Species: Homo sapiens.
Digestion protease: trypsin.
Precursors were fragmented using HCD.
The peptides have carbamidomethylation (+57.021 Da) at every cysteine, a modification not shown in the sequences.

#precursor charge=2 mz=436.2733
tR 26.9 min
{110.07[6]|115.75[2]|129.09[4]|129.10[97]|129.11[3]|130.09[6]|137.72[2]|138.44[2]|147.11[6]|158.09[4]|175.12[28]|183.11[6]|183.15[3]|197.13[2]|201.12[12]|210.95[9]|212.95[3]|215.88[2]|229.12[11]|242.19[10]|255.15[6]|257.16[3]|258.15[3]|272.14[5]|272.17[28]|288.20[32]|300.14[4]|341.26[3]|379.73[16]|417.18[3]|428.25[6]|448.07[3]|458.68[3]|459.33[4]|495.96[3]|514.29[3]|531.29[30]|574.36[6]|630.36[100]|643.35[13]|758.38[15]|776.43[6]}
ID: LKVNELR (80%); alternatively KIVDQIR (15%)
Different peptides fit this precursor.
Neutral mass: 870.532 Da
Marked peaks, taking the likeliest candidate:
{110.07[6] <unknown>|115.75[2] <unknown>|129.09[4] <unknown>|129.10[97] <unknown>|129.11[3] <immonium R>|130.09[6] <unknown>|137.72[2] <unknown>|138.44[2] <unknown>|147.11[6] <unknown>|158.09[4] <y1-NH3>|175.12[28] <y1>|183.11[6] <unknown>|183.15[3] <unknown>|197.13[2] <unknown>|201.12[12] <unknown>|210.95[9] <unknown>|212.95[3] <unknown>|215.88[2] <unknown>|229.12[11] <unknown>|242.19[10] <b2>|255.15[6] <unknown>|257.16[3] <unknown>|258.15[3] <unknown>|272.14[5] <unknown>|272.17[28] <unknown>|288.20[32] <y2>|300.14[4] <unknown>|341.26[3] <b3>|379.73[16] <y6++>|417.18[3] <unknown>|428.25[6] <unknown>|448.07[3] <unknown>|458.68[3] <unknown>|459.33[4] <unknown>|495.96[3] <unknown>|514.29[3] <unknown>|531.29[30] <y4>|574.36[6] <unknown>|630.36[100] <y5>|643.35[13] <unknown>|758.38[15] <unknown>|776.43[6] <unknown>}